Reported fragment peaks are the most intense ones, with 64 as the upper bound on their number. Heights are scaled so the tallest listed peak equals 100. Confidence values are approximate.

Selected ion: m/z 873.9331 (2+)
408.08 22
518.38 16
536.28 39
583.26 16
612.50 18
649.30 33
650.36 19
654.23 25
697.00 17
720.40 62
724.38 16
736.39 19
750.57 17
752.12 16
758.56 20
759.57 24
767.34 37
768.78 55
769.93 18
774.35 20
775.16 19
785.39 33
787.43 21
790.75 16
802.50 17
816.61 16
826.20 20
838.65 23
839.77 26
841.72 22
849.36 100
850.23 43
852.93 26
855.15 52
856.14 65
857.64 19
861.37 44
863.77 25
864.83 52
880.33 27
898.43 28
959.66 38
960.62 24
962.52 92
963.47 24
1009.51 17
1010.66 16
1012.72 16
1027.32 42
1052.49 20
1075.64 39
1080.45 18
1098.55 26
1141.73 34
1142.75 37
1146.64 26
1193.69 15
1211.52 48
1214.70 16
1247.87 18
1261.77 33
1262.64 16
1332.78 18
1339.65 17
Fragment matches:
mz,ion
408.08,y(3)
536.28,y(4)
649.30,y(5)
720.40,y(6)
849.36,y(7)
962.52,y(8)
1075.64,y(9)
1146.64,y(10)
1261.77,y(11)
1332.78,y(12)
724.38,y(13)++
785.39,b(8)
898.43,b(9)
1098.55,b(11)
1211.52,b(12)
1339.65,b(13)
583.26,b(6)-H2O
654.23,b(7)-H2O
767.34,b(8)-H2O
1009.51,b(10)-H2O
1080.45,b(11)-H2O
1193.69,b(12)-H2O
864.83,p-H2O++
850.23,y(7) 13C
963.47,y(8) 13C
1262.64,y(11) 13C
Peptide candidates: {"EVADADALIEALQTC[Carbamidomethyl]K": "firm"}
PTMs: carbamidomethylation on C15; Chemical formula: C73H123N19O28S; Mass error: +0.6 ppm; Cleavages seen: 11 of 15; Source protein: monodehydroascorbate reductase (NADH) (KP509_35G042000, A0A8T2QGE2); Protein positions: 203-218; Species: Ceratopteris richardii; Order not shown by the fragments: E1-A3, T14-K16

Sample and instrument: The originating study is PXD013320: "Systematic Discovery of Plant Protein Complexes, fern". Organism of origin: Ceratopteris richardii. Experimental condition: run type: fraction series; material: frond extract; extract: native extract, size exclusion chromatography. Protein cleavage by trypsin. Note that the instrument was Orbitrap Fusion. Fragments were measured at unit resolution, so match them within 0.5 m/z.